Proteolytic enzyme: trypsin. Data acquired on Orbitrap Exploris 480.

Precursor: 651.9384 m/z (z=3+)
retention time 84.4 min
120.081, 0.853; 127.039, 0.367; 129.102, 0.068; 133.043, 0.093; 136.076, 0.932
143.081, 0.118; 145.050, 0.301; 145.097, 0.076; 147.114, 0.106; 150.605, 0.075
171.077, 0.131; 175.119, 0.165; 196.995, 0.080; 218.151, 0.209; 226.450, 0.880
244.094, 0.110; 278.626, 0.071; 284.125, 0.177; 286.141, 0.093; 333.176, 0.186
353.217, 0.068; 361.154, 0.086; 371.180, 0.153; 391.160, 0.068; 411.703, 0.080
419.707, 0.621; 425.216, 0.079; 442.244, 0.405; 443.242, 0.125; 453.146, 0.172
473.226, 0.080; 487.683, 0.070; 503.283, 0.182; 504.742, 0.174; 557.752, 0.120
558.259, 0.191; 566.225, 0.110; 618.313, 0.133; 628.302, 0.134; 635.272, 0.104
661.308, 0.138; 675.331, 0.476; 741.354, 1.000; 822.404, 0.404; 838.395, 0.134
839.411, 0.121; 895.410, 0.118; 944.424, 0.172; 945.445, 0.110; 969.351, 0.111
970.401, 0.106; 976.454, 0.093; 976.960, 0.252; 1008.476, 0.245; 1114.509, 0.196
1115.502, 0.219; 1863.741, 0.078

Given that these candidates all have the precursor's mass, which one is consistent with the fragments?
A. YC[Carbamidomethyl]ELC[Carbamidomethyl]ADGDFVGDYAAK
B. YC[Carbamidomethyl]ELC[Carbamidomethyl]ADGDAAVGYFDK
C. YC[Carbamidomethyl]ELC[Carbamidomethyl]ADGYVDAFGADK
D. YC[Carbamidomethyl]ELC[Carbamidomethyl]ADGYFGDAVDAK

Result: D, YC[Carbamidomethyl]ELC[Carbamidomethyl]ADGYFGDAVDAK.

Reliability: secure, 99%
Ion assignments:
120.081	F immonium
129.102	y1-H2O
133.043	C(cam) immonium
136.076	Y immonium
147.114	y1
218.151	y2
244.094	int ADG
286.141	int DAV
333.176	y3
391.160	int FGDA
411.703	y8(2+)
453.146	b3
503.283	y5
566.225	b4
618.313	y6
675.331	y7
822.404	y8
969.351	b8